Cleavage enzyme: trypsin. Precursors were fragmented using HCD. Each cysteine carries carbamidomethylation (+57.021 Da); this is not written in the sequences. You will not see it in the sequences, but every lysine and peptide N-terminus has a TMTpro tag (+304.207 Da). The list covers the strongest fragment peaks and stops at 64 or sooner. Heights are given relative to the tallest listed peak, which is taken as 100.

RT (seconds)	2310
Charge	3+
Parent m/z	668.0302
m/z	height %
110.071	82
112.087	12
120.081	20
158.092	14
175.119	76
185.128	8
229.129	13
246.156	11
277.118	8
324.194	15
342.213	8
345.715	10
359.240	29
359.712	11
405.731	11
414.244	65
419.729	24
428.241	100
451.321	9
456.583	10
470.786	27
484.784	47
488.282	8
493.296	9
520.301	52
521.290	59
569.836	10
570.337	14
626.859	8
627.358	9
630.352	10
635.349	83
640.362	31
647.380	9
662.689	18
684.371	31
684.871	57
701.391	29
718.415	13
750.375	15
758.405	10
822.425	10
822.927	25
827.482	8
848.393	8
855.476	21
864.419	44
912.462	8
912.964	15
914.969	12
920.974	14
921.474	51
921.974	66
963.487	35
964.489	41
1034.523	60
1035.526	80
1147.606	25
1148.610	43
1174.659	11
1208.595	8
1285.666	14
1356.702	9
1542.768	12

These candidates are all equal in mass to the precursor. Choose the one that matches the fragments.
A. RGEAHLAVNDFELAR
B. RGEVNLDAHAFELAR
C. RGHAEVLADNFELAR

Which one? A, RGEAHLAVNDFELAR. Totals of matched b and y ions: 22 for A, 9 for B and 13 for C.

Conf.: confident
Assigned peaks:
y1	175.119
y2	246.156
y3	359.240
y4	488.282
y5	635.349
y6	750.375
y7	864.419
y8	963.487
y9	1034.523
y10	1147.606
b3	647.380
b3++	324.194
b4	718.415
b4++	359.712
b5	855.476
b5++	428.241
b6++	484.784
b7++	520.301
b8++	569.836
b9++	626.859
b10++	684.371
b12++	822.425
y1-NH3	158.092
y2-NH3	229.129
y3-NH3	342.213
b3-NH3	630.352
b4-NH3	701.391
b5-NH3++	419.729
a5	827.482
LA internal	185.128
FE internal	277.118
imm(H)	110.071
imm(R-NH3)	112.087
imm(F)	120.081
b9++ isotope	627.358
y8 isotope	964.489